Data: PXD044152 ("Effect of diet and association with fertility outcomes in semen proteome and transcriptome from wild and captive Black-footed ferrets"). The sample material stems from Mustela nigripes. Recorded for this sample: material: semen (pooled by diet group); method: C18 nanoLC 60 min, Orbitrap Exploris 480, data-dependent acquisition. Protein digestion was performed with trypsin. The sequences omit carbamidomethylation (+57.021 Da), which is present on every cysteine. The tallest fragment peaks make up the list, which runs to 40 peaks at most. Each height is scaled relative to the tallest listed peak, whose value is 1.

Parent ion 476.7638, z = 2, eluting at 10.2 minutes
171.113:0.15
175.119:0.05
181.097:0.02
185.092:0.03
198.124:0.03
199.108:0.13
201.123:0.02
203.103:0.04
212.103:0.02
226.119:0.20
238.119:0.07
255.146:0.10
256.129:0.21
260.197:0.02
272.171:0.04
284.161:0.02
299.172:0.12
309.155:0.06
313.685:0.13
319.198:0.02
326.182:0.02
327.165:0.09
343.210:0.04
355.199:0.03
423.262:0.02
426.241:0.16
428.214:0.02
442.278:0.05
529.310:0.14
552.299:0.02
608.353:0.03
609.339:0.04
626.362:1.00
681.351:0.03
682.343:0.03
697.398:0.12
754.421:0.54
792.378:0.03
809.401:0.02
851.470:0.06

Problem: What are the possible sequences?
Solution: TPGAPSVAPR
Conf.: 99%
Alternatives: nothing close

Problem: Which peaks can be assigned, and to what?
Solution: 171.113 (a2); 175.119 (y1); 181.097 (b2-H2O); 185.092 (int(PS)); 199.108 (b2); 226.119 (int(PGA)); 238.119 (b3-H2O); 255.146 (y2-NH3); 256.129 (b3); 272.171 (y2); 284.161 (int(PSV)); 299.172 (a4); 309.155 (b4-H2O); 313.685 (y6^2); 326.182 (y3-NH3); 327.165 (b4); 343.210 (y3); 355.199 (int(APSV)); 426.241 (y9^2); 442.278 (y4); 529.310 (y5); 608.353 (y6-H2O); 609.339 (y6-NH3); 626.362 (y6); 681.351 (b8); 697.398 (y7); 754.421 (y8); 851.470 (y9)

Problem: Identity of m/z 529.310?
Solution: The signal at m/z 529.310 corresponds to y5, namely the last 5 residues (SVAPR), charge 1+.